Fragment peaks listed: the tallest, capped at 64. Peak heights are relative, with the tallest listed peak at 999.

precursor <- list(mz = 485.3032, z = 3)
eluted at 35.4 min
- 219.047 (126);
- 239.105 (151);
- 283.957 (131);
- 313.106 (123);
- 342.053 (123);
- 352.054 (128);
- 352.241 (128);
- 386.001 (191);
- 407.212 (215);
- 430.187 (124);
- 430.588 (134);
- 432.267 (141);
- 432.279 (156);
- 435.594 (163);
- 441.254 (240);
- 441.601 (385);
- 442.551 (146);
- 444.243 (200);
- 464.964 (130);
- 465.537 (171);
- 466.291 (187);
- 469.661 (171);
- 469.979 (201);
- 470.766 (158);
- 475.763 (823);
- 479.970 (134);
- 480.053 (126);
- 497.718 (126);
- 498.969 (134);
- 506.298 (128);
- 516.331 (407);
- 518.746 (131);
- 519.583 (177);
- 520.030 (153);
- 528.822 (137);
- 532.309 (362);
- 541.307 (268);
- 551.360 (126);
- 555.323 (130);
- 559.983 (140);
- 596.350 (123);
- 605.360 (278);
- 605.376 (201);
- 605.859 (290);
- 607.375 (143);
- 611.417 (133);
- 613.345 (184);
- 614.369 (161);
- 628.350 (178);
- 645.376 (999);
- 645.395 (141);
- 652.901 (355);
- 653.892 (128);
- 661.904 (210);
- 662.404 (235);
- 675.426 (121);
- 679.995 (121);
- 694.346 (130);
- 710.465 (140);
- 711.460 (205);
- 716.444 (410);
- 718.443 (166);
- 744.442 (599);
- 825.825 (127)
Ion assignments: 441.25 is b7++, 475.76 is b8-H2O++, 516.33 is b4, 532.31 is b9-H2O++, 541.31 is b9++, 596.35 is b10-H2O++, 605.36 is b10++, 605.86 is b10++ iso1, 628.35 is b5-NH3, 645.38 is b5, 652.90 is b11-H2O++, 661.90 is b11++, 662.40 is b11++ iso1, 710.47 is y6, 716.44 is a6, 744.44 is b6
Likeliest peptide: RVLFEVHSLKLL
Certainty: 99%
Modifications: none; Calculated monoisotopic mass: 1452.8817 Da; Intensity explained: 44%; Order taken from the database: R1-F4, S8-L9

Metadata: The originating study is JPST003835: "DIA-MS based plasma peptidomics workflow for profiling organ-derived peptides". The sample is from Mus musculus. Protease treatment was omitted before the peptides were measured. The measurements were made on timsTOF HT.